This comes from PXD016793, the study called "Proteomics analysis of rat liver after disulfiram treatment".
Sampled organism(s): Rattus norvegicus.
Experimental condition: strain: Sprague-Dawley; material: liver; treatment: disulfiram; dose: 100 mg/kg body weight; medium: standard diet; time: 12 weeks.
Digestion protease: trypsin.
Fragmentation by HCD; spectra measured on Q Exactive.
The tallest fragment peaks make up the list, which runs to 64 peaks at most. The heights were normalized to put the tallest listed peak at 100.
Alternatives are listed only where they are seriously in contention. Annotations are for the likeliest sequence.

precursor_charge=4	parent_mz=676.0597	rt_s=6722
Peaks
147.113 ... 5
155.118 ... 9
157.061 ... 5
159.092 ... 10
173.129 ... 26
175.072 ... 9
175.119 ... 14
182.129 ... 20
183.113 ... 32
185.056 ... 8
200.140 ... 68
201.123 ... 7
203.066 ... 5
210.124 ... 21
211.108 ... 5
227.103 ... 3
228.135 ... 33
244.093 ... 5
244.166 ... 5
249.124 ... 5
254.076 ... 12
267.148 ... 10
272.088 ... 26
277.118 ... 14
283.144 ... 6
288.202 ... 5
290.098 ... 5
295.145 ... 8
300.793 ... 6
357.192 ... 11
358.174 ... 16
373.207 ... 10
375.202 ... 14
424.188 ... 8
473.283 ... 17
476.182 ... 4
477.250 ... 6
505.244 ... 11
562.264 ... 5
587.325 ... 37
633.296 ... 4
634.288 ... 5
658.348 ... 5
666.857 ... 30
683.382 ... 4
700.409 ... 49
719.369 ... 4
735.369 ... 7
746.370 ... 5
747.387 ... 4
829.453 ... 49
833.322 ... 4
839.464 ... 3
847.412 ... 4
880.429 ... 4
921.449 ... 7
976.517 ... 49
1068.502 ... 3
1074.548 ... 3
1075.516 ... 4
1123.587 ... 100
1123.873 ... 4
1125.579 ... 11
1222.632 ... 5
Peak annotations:
  147.11 y1 +K
  373.21 y3 +PE
  735.37 y6 +SM(+15.99)K
  921.45 y7 +W
  1068.50 y8 +F
  880.43 y15²⁺
  203.07 b2 +DS
  290.10 b3 +S
  185.06 b2-H2O
  272.09 b3-H2O
  175.07 a2
  159.09 imm W
Match: DSSLGGDYM(+15.99)GVHPMGLFWSM(+15.99)KPEK
Confidence: more likely than not
Other possibilities: DSSLGGDYMGVHPM(+15.99)GLFWSM(+15.99)KPEK (less likely)
Positional isomers that this scan does not fully resolve.
Protein's organism: Rattus norvegicus; Measured neutral mass: 2700.210 Da
Likely interfering peptide: QVFFELNGQLR/2 at m/z 675.86, with y1 175.12, b2 228.14, y2 288.20, b3 375.20, y4 473.28, y5 587.33, y6 700.41, y7 829.45, y8 976.52, y9 1123.59